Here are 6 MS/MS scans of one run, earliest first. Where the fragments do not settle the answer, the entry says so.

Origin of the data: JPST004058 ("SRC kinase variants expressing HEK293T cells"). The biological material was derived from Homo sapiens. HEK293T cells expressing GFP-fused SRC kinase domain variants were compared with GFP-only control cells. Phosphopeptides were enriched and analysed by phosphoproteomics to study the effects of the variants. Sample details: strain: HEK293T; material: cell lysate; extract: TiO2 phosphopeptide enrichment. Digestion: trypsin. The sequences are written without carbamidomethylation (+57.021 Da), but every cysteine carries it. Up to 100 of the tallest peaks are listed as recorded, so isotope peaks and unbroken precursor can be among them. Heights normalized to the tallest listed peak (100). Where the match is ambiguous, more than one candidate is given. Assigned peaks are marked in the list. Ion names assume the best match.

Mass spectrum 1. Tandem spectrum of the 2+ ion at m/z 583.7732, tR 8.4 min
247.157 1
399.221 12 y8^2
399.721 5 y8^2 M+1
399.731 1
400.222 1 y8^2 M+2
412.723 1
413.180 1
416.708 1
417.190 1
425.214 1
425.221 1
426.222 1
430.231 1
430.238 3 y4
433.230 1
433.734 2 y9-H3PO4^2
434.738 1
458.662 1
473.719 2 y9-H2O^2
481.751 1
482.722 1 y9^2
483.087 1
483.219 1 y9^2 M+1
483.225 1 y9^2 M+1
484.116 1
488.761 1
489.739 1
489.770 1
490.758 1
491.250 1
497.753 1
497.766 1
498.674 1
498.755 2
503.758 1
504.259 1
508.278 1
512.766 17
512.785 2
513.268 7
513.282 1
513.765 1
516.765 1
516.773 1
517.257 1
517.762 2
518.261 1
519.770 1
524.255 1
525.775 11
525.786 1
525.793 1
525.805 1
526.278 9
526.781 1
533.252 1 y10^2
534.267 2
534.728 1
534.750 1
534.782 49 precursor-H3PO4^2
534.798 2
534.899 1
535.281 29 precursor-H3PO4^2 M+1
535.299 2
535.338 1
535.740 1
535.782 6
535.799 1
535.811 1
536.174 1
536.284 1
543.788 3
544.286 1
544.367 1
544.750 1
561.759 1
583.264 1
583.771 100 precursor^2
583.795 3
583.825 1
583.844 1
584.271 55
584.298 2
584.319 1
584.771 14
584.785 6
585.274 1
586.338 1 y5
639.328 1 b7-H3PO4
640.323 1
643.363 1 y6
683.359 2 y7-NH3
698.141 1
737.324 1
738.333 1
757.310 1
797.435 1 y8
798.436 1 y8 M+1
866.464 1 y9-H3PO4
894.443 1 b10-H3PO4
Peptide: TTS[Phospho]PGGRPSAR (99%)
Molecular formula: C43H76N17O19P
Order not fixed by the main ion series: P4-G5, P8-R11

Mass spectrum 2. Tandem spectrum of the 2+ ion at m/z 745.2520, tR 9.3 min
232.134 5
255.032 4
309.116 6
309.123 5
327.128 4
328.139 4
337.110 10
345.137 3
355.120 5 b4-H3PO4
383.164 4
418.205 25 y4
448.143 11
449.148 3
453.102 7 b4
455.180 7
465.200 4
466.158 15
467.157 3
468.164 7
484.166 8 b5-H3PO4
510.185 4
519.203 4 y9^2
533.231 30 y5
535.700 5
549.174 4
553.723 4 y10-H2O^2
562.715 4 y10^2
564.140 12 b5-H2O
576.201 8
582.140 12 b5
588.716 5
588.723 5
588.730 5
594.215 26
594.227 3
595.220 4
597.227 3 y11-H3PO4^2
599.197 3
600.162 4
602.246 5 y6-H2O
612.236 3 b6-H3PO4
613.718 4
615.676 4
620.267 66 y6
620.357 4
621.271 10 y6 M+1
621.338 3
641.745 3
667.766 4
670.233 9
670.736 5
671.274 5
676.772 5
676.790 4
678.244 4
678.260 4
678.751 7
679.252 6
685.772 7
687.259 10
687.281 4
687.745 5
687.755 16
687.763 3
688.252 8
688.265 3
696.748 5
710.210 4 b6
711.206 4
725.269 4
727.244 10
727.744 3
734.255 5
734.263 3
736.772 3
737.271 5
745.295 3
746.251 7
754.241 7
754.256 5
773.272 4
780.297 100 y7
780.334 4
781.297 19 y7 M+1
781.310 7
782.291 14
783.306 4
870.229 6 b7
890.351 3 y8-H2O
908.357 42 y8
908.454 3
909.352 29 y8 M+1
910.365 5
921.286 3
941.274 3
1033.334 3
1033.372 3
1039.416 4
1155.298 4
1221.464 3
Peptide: [Gln->pyro-Glu]-QSS[Phospho]SEQCSDGEGR (50%); [Gln->pyro-Glu]-QSSS[Phospho]EQCSDGEGR (30%); [Gln->pyro-Glu]-QS[Phospho]SSEQCSDGEGR (20%)

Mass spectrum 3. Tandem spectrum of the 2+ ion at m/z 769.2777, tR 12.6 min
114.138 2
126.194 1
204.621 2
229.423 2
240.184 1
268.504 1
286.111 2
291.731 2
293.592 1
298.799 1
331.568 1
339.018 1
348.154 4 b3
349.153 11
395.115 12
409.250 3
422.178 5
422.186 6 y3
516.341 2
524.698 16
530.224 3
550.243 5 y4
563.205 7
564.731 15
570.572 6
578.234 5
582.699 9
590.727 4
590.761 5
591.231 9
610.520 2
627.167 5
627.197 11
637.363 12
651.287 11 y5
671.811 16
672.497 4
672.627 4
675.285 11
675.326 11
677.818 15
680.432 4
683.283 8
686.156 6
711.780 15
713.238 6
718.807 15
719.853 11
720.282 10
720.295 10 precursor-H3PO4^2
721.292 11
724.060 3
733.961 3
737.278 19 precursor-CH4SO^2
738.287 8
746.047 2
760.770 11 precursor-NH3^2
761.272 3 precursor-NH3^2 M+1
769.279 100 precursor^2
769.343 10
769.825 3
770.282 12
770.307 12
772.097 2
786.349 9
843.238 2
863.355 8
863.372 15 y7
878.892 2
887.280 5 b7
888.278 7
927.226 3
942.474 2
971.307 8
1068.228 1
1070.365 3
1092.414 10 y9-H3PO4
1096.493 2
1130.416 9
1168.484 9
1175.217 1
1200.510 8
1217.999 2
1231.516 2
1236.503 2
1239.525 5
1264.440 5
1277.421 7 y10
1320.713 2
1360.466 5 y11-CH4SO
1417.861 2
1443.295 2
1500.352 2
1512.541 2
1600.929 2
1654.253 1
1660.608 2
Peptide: IM[Oxidation]SCS[Phospho]PDTQCSR (95%)
Molecular formula: C54H93N18O26PS3
Order not fixed by the main ion series: I1-M2, C4-S5, P6-D7, C10-R12

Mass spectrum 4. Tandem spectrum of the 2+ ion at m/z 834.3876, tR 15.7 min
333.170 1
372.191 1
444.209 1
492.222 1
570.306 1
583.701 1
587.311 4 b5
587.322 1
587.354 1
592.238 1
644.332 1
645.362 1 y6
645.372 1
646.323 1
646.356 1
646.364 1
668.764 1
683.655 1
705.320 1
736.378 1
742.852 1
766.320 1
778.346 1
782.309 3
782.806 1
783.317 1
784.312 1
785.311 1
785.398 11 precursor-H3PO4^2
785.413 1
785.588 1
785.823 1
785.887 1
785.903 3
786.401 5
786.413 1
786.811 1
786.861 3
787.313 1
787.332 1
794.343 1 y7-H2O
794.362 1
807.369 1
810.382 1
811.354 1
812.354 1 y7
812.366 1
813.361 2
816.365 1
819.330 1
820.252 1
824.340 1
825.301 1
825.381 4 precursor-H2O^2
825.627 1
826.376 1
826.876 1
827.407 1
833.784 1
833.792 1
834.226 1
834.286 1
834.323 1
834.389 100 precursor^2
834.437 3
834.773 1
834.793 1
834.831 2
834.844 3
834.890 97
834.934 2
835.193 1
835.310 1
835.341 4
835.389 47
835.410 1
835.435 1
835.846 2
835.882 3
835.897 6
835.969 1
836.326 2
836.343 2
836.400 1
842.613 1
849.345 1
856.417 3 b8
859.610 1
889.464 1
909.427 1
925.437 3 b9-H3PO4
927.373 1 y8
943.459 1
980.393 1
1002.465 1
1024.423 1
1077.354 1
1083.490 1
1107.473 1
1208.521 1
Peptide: LRESTPGDS[Phospho]PSTVNK (80%); LRESTPGDSPS[Phospho]TVNK (5%)

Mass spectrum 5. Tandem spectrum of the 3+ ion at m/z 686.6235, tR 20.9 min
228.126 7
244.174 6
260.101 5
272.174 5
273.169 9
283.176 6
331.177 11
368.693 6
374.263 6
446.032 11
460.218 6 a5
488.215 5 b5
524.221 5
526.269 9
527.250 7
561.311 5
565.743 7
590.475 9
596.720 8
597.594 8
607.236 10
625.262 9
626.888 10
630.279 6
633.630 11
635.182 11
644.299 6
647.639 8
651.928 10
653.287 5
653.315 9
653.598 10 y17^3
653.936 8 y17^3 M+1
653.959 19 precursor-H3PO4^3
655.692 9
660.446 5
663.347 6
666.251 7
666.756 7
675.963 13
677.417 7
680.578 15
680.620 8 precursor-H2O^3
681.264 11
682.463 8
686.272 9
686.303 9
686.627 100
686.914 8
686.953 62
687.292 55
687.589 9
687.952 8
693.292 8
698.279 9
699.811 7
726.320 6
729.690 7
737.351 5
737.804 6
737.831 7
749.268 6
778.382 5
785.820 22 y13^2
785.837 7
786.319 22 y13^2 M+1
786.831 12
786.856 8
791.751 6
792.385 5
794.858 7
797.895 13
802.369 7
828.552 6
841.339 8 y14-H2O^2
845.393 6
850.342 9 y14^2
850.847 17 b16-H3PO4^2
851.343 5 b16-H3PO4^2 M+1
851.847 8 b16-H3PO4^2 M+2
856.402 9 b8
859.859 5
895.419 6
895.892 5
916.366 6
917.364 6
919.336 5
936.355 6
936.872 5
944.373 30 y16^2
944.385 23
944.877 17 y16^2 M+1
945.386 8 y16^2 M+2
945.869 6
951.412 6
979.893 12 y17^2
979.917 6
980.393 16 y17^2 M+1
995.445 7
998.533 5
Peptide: VAGMEPDRENS[Phospho]STDDNLK (85%)
Molecular formula: C78H129N24O37PS
Order not fixed by the main ion series: G3-M4, P6-R8, E9-K18

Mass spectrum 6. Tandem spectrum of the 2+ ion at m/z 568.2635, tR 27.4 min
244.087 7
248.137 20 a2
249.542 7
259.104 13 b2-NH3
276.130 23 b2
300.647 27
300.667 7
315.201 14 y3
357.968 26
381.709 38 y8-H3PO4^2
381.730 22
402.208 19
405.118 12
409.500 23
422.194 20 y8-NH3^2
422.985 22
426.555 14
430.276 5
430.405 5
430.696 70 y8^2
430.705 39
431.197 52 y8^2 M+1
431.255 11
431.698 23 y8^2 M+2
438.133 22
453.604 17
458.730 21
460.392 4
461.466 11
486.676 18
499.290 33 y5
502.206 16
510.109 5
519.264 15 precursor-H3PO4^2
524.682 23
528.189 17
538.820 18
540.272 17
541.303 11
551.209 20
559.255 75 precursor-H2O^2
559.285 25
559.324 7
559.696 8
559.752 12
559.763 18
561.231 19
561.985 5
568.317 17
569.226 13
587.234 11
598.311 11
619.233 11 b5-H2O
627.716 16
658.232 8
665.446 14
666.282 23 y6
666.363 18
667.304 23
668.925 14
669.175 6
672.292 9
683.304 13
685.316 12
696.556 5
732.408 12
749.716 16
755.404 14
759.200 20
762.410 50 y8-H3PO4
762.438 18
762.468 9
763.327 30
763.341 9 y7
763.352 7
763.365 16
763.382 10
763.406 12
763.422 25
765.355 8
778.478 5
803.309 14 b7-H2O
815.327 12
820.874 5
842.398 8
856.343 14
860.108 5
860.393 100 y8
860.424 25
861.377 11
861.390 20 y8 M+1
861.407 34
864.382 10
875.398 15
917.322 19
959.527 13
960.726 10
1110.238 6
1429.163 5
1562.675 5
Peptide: QFPPS[Phospho]PSAPK (95%)
Molecular formula: C49H75N12O17P
Order not fixed by the main ion series: Q1-F2, P6-S7, A8-K10